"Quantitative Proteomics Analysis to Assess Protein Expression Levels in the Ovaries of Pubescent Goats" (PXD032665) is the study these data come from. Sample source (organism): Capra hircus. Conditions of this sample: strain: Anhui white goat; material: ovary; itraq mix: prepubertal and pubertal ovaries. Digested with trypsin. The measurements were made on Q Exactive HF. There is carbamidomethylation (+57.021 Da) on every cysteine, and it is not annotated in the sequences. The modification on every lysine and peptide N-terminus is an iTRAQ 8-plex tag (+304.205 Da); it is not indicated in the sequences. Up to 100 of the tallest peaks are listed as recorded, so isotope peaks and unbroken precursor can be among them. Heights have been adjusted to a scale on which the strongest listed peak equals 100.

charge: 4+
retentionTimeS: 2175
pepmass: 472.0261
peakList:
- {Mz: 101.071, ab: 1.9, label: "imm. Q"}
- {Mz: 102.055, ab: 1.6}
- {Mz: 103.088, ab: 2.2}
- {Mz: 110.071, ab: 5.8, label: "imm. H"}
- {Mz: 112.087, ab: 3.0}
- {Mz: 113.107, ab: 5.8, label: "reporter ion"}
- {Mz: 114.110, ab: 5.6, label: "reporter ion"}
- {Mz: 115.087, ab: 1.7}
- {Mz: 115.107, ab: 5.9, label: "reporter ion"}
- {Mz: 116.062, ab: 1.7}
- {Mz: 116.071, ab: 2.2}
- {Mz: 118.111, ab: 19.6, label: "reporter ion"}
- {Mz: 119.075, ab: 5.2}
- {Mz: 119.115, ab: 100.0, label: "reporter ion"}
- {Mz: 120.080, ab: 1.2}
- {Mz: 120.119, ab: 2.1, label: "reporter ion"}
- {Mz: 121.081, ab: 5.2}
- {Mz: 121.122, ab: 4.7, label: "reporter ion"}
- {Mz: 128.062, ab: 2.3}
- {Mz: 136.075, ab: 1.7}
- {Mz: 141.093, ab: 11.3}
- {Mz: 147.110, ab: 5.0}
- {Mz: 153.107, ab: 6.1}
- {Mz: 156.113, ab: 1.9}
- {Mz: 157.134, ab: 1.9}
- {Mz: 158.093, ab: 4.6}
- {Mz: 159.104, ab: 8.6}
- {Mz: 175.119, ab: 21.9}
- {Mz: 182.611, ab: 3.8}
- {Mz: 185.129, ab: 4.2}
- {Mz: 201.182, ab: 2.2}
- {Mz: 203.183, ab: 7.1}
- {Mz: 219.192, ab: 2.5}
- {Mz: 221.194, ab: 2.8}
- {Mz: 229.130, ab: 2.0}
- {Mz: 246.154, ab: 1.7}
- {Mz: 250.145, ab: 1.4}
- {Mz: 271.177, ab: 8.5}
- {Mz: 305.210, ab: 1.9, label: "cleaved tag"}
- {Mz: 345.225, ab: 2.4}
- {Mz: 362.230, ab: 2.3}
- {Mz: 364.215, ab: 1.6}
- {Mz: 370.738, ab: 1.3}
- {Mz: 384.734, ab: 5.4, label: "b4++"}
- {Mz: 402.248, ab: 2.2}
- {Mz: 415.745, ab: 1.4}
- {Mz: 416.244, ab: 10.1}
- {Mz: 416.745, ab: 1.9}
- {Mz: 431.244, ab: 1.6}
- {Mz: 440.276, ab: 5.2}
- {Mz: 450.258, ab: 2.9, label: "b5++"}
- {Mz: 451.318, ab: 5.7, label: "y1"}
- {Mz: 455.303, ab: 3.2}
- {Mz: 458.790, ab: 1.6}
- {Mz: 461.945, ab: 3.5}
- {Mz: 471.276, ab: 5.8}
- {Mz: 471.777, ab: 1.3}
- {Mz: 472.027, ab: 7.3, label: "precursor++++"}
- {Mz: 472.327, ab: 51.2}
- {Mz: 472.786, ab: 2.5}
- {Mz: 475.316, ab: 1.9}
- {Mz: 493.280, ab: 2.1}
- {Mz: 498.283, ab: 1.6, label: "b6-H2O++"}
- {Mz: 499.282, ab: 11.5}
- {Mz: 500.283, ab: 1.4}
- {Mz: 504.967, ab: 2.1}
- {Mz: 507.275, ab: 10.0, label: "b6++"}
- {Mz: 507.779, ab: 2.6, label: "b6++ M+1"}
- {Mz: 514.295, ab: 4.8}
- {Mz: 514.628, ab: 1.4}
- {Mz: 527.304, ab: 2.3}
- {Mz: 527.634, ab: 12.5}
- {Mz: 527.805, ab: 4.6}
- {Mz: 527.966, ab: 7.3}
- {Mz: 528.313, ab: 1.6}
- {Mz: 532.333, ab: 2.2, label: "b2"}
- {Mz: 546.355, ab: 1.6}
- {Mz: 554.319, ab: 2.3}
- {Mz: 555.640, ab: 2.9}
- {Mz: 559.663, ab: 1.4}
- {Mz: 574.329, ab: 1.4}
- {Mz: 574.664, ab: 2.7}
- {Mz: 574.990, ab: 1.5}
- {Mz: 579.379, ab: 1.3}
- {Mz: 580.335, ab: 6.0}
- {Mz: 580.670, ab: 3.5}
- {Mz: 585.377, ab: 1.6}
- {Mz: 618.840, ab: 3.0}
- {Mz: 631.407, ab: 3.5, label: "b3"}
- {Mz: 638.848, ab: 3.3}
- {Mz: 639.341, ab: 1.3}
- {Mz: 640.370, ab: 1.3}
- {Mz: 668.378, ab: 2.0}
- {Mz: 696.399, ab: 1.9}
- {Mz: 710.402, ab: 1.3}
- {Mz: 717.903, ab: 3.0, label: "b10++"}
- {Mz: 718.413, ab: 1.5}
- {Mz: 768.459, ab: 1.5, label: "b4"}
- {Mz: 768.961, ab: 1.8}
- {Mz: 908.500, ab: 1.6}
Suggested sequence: LNVHMNPPQVK, probability 99%
Elemental formula: C70[13C]14H141N23[15N]2O21S; Intensity explained: 38%; Cleavages seen: 6 of 10; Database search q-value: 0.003; Measured neutral mass: 1884.075 Da; Residues whose order the peaks leave open: L1-N2, P7-V10